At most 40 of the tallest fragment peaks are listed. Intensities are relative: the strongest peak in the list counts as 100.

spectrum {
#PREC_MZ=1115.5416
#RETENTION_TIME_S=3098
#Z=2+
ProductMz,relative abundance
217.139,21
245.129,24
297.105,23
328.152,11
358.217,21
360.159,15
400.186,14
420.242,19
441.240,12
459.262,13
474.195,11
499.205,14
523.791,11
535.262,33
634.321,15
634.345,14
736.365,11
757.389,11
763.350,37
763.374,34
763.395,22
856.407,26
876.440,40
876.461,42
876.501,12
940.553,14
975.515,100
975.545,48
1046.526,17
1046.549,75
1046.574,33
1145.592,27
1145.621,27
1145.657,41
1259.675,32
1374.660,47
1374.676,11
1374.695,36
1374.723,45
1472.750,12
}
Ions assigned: 297.105 -> y2+ +DY; 499.205 -> y4+ +TT; 856.407 -> y7+ +PFI; 420.242 -> b1+ +[iTRAQ8plex]-D; 535.262 -> b2+ +D; 634.345 -> b3+ +V; 763.374 -> b4+ +E; 876.461 -> b5+ +L; 975.545 -> b6+ +V; 1046.574 -> b7+ +A; 1145.621 -> b8+ +V; 1259.675 -> b9+ +N; 1374.695 -> b10+ +D; 459.262 -> int PFIT; 474.195 -> int NDPF
Interpretation: [iTRAQ8plex]-DDVELVAVNDPFITTDY (very high)
Modifications: an iTRAQ 8-plex tag on the N-terminus
Calculated monoisotopic mass: 2229.0996 Da
Mass error: -13.9 ppm
Intensity explained: 38%
Precursor neutral mass: 2229.069 Da
Termini: one end was not made by the enzyme

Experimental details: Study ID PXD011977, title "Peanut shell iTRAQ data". The sample was obtained from Arachis hypogaea. Recorded for this sample: run type: fraction series; material: shell; extract: high-pH reversed-phase peptide fraction; itraq channels: mixed treatment conditions. Digestion: trypsin. Note that the instrument was TripleTOF 5600.